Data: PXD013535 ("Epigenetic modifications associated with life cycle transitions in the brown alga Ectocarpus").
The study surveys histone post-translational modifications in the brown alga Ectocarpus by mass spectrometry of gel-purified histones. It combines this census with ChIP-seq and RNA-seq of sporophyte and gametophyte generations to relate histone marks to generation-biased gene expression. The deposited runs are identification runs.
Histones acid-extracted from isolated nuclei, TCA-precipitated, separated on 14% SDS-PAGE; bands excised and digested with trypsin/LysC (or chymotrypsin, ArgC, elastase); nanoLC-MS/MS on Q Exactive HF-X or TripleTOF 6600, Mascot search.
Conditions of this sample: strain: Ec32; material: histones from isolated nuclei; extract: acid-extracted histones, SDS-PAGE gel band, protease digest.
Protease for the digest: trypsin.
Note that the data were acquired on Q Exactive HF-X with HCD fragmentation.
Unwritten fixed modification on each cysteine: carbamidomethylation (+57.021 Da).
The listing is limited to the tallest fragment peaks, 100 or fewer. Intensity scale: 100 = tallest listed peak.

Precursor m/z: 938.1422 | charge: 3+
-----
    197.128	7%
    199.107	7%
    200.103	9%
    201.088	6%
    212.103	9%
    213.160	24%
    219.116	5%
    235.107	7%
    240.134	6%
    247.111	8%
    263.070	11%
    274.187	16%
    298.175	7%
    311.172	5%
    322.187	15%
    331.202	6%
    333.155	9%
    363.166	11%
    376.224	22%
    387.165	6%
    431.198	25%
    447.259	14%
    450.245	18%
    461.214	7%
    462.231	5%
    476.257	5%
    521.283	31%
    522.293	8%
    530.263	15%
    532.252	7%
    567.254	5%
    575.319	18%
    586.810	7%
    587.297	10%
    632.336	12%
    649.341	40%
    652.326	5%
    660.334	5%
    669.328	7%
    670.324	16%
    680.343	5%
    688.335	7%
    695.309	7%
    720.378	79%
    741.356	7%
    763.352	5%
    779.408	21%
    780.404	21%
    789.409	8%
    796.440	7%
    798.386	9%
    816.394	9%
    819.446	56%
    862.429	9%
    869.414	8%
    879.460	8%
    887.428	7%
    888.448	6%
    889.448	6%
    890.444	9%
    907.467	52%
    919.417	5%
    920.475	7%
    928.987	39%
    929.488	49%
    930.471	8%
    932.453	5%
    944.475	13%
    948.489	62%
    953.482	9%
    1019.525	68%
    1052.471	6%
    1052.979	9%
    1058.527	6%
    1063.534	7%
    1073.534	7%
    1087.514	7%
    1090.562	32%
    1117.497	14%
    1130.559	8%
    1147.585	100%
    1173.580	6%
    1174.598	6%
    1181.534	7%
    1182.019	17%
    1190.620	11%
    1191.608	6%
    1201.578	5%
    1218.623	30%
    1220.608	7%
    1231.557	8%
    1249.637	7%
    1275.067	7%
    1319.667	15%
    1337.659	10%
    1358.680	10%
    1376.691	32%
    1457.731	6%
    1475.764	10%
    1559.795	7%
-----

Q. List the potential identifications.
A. VLYAQGFQPSVM(ox)VGTAGAAEVAQAQFR - firm

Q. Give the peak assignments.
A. 322.187: y2 | 450.245: y3 | 521.283: y4 | 649.341: y5 | 720.378: y6 | 819.446: y7 | 948.489: y8 | 1019.525: y9 | 1090.562: y10 | 1147.585: y11 | 1218.623: y12 | 1319.667: y13 | 660.334: y13++ | 1376.691: y14 | 1475.764: y15 | 953.482: y19++ | 213.160: b2 | 376.224: b3 | 447.259: b4 | 575.319: b5 | 632.336: b6 | 779.408: b7 | 907.467: b8 | 1190.620: b11 | 1337.659: b12 | 930.471: y8-H2O | 1130.559: y11-NH3 | 1358.680: y14-H2O | 944.475: y19-H2O++ | 889.448: b8-H2O | 890.444: b8-NH3 | 1073.534: b10-H2O | 200.103: AQ internal | 201.088: AE internal | 219.116: VM(ox)-CO internal | 235.107: YA internal | 247.111: VM(ox) internal | 333.155: QGF internal | 363.166: YAQ internal | 431.198: PSVM(ox) internal | 461.214: QGFQ internal | 530.263: PSVM(ox)V internal

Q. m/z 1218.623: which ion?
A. m/z: 1218.623 | Ion: y12 | Description: the last 12 residues (AGAAEVAQAQFR), charge 1+